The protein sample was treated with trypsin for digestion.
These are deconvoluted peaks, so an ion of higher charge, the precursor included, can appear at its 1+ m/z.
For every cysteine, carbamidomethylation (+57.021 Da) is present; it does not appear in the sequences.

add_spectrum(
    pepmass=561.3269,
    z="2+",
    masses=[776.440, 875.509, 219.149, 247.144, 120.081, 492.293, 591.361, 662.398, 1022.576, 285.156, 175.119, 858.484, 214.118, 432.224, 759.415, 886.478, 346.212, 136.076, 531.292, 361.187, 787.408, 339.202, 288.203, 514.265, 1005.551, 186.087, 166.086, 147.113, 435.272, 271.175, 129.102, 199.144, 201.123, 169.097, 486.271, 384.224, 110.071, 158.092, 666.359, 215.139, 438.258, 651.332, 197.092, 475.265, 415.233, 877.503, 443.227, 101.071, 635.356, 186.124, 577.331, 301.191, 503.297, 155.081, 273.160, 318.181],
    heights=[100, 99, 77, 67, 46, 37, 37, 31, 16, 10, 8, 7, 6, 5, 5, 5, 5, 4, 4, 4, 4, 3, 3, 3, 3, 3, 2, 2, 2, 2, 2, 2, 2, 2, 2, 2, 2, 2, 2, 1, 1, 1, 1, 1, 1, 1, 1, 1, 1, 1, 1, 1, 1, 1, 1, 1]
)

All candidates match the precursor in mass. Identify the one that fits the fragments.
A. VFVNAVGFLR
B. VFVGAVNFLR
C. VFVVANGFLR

Candidate A, VFVNAVGFLR.

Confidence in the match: firm
Ion assignments: 175.119 is y1 | 288.203 is y2 | 435.272 is y3 | 492.293 is y4 | 591.361 is y5 | 662.398 is y6 | 776.440 is y7 | 875.509 is y8 | 438.258 is y8++ | 1022.576 is y9 | 247.144 is b2 | 346.212 is b3 | 531.292 is b5 | 158.092 is y1-NH3 | 271.175 is y2-NH3 | 475.265 is y4-NH3 | 759.415 is y7-NH3 | 858.484 is y8-NH3 | 1005.551 is y9-NH3 | 443.227 is b4-NH3 | 514.265 is b5-NH3 | 219.149 is a2 | 503.297 is a5 | 186.087 is NA internal | 186.124 is VN-CO internal | 214.118 is VN internal | 285.156 is VNA internal | 318.181 is GFL internal | 361.187 is FVN internal | 384.224 is VNAV internal | 432.224 is FVNA internal | 120.081 is imm(F)